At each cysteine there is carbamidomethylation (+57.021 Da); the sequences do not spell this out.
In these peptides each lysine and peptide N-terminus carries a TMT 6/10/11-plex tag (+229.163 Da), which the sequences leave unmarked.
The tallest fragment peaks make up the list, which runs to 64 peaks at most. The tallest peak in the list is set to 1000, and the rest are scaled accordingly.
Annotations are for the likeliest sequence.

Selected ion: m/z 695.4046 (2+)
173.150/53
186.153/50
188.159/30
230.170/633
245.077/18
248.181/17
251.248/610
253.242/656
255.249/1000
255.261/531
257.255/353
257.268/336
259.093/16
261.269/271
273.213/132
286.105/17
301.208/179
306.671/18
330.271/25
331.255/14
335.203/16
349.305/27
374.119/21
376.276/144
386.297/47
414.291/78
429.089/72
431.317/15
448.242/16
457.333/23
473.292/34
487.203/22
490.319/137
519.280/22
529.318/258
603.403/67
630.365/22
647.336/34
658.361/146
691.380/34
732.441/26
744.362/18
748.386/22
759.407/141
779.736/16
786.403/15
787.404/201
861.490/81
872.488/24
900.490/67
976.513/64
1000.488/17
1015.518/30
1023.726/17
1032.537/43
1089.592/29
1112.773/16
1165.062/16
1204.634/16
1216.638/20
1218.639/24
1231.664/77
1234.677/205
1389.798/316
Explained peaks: y1 +K at 376.276; y2 +N at 490.319; y3 +I at 603.403; y4 +E at 732.441; y5 +E at 861.490; y6 +D at 976.513; y7 +L at 1089.592; b1 +A at 301.208; b2 +L at 414.291; b3 +D at 529.318; b4 +E at 658.361; b5 +E at 787.404; b6 +I at 900.490; y2-NH3 at 473.292; a1 at 273.213; a2 at 386.297; a4 at 630.365; a5 at 759.407; a6 at 872.488; parent at 1389.798; DEE internal at 374.119; LDEE internal at 487.203; tag ion at 230.170
First choice: ALDEEINK - very high, 99%
Mods: only the fixed ones; Mass error: +2.1 ppm; Explained intensity: 37%; Protein match: glutamine--fructose-6-phosphate transaminase (isomerizing) (A0A3Q2FRW6); Protein positions: 68-75; Species: Cyprinodon variegatus; Stretches of unproven order: none

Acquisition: The sample was taken from Cyprinodon variegatus. Conditions of this sample: run type: fraction series; material: liver; sex: male; TMT mix: 5 ethinyl estradiol 100 ng/L pools and 5 solvent control (DMSO) pools; time: 7 days exposure. The digestion used trypsin. MS instrument: LTQ Orbitrap Elite.